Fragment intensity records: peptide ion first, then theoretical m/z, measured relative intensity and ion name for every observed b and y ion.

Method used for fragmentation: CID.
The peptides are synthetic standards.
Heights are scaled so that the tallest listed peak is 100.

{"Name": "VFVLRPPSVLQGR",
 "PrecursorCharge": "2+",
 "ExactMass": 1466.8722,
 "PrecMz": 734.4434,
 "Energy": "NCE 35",
 "ions": {"232.140": [1, "y2"],"247.144": [8, "b2"],"330.195": [1, "y6++"],"346.213": [7, "b3"],"360.199": [5, "y3"],"405.255": [2, "b7++"],"427.248": [6, "y8++"],"459.297": [4, "b4"],"473.283": [4, "y4"],"498.305": [3, "b9++"],"505.299": [5, "y9++"],"561.841": [6, "y10++"],"572.352": [3, "y5"],"611.375": [3, "y11++"],"615.398": [38, "b5"],"647.388": [5, "b12++"],"659.383": [9, "y6"],"712.450": [36, "b6"],"756.436": [4, "y7"],"809.503": [2, "b7"],"853.489": [100, "y8"],"896.535": [5, "b8"],"995.604": [9, "b9"],"1009.590": [3, "y9"],"1108.688": [8, "b10"],"1122.674": [1, "y10"],"1221.743": [1, "y11"],"1236.746": [5, "b11"],"1293.768": [7, "b12"]}}

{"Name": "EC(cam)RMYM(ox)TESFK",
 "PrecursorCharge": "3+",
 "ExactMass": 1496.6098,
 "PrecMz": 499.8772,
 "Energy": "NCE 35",
 "ions": {"147.113": [1, "y1"],"191.110": [1, "y3++"],"223.594": [2, "b3++"],"289.115": [3, "b4++"],"290.081": [1, "b2"],"294.181": [3, "y2"],"306.155": [8, "y5++"],"370.646": [8, "b5++"],"379.673": [22, "y6++"],"381.213": [28, "y3"],"444.164": [10, "b6++"],"446.182": [4, "b3"],"461.205": [16, "y7++"],"510.256": [19, "y4"],"559.209": [50, "b8++"],"577.222": [2, "b4"],"604.776": [29, "y9++"],"611.304": [100, "y5"],"676.259": [16, "b10++"],"684.791": [5, "y10++"],"740.285": [11, "b5"],"758.339": [44, "y6"],"887.321": [1, "b6"],"921.402": [5, "y7"]}}

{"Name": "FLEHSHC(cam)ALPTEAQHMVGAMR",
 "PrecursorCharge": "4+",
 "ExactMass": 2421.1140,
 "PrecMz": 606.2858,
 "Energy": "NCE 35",
 "ions": {"175.119": [1, "y1"],"189.102": [1, "y3++"],"251.122": [1, "b6+++"],"261.160": [1, "b2"],"264.134": [1, "b4++"],"267.147": [1, "y5++"],"304.466": [1, "b7+++"],"306.159": [1, "y2"],"310.486": [1, "y8+++"],"328.145": [2, "b8+++"],"332.667": [1, "y6++"],"334.165": [1, "y9+++"],"365.840": [1, "b9+++"],"376.180": [3, "b6++"],"377.180": [1, "y10+++"],"377.197": [1, "y3"],"390.202": [1, "b3"],"398.190": [1, "b10+++"],"401.197": [3, "y7++"],"410.862": [1, "y11+++"],"431.873": [1, "b11+++"],"434.218": [4, "y4"],"443.213": [16, "y12+++"],"456.195": [7, "b7++"],"465.226": [1, "y8++"],"480.908": [1, "y13+++"],"491.714": [26, "b8++"],"498.566": [1, "b13+++"],"500.744": [4, "y9++"],"504.587": [1, "y14+++"],"527.261": [2, "b4"],"533.286": [8, "y5"],"541.252": [1, "b14+++"],"548.256": [49, "b9++"],"557.930": [4, "y15+++"],"565.266": [4, "y10++"],"586.939": [7, "b15+++"],"596.782": [14, "b10++"],"614.293": [1, "b5"],"615.790": [4, "y11++"],"630.619": [3, "b16+++"],"632.627": [2, "y17+++"],"647.306": [1, "b11++"],"664.316": [100, "y12++"],"664.327": [100, "y6"],"678.314": [6, "y18+++"],"682.649": [1, "b18+++"],"706.328": [1, "b19+++"],"711.827": [3, "b12++"],"721.328": [30, "y19+++"],"747.346": [2, "b13++"],"750.008": [1, "b20+++"],"751.352": [3, "b6"],"756.377": [7, "y14++"],"759.022": [7, "y20+++"],"801.386": [3, "y7"],"811.375": [3, "b14++"],"836.392": [3, "y15++"],"879.904": [1, "b15++"],"904.921": [1, "y16++"],"911.383": [1, "b7"],"929.444": [1, "y8"],"945.425": [1, "b16++"],"948.437": [1, "y17++"],"982.420": [2, "b8"],"994.959": [1, "b17++"],"1000.482": [1, "y9"],"1023.470": [1, "b18++"],"1058.988": [1, "b19++"],"1081.488": [1, "y19++"],"1095.504": [5, "b9"],"1124.508": [1, "b20++"],"1129.524": [1, "y10"],"1230.572": [1, "y11"],"1293.604": [1, "b11"],"1327.625": [1, "y12"]}}

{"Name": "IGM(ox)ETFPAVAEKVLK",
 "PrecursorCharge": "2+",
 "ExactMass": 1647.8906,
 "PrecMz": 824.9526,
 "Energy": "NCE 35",
 "ions": {"260.197": [5, "y2"],"318.148": [2, "b3"],"359.265": [3, "y3"],"429.276": [2, "y8++"],"447.191": [10, "b4"],"487.360": [8, "y4"],"548.238": [8, "b5"],"551.337": [1, "y10++"],"616.403": [5, "y5"],"666.382": [5, "y12++"],"687.440": [15, "y6"],"695.307": [17, "b6"],"695.358": [17, "b13++"],"739.900": [11, "y13++"],"768.411": [16, "y14++"],"786.508": [24, "y7"],"857.545": [4, "y8"],"863.397": [6, "b8"],"954.598": [100, "y9"],"962.465": [5, "b9"],"1033.502": [2, "b10"],"1101.667": [35, "y10"],"1162.545": [5, "b11"],"1202.714": [13, "y11"],"1290.640": [3, "b12"],"1331.757": [11, "y12"],"1389.708": [9, "b13"],"1478.792": [1, "y13"],"1502.792": [7, "b14"]}}

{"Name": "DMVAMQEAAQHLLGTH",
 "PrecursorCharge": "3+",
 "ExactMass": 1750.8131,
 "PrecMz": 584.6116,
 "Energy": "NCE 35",
 "ions": {"214.119": [1, "y4++"],"247.075": [12, "b2"],"257.124": [1, "y2"],"314.146": [2, "y3"],"339.190": [2, "y6++"],"346.143": [9, "b3"],"403.219": [1, "y7++"],"417.180": [6, "b4"],"427.230": [3, "y4"],"438.738": [10, "y8++"],"474.257": [6, "y9++"],"538.778": [6, "y10++"],"540.314": [10, "y5"],"548.221": [9, "b5"],"602.807": [6, "y11++"],"606.760": [3, "b11++"],"663.302": [3, "b12++"],"668.327": [32, "y12++"],"676.279": [4, "b6"],"677.373": [19, "y6"],"703.846": [100, "y13++"],"719.844": [4, "b13++"],"748.355": [1, "b14++"],"753.380": [75, "y14++"],"798.879": [6, "b15++"],"805.322": [2, "b7"],"805.432": [2, "y7"],"818.900": [1, "y15++"],"876.359": [3, "b8"],"876.469": [3, "y8"],"947.396": [1, "b9"],"947.506": [1, "y9"],"1075.455": [1, "b10"],"1076.548": [1, "y10"],"1204.607": [1, "y11"],"1212.514": [1, "b11"],"1325.598": [1, "b12"]}}